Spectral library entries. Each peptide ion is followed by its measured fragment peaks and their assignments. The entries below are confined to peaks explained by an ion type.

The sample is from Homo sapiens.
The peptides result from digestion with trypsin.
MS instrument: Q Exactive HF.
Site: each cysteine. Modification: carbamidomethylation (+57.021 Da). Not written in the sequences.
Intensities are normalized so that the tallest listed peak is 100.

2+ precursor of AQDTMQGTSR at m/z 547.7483
112.087: 8 = immonium R-NH3
158.093: 18 = y1-NH3
175.119: 55 = y1
183.077: 28 = b2-NH3
200.103: 30 = b2
244.093: 7 = int QD
245.125: 15 = y2-NH3
262.151: 8 = y2
287.136: 7 = a3
315.130: 8 = b3
346.173: 8 = y3-NH3
420.221: 26 = y4
530.269: 90 = y5-H2O
531.253: 100 = y5-NH3
679.319: 23 = y6
780.369: 36 = y7
877.386: 11 = y8-H2O
895.395: 87 = y8
1006.425: 11 = y9-NH3
Estimated confidence: very strong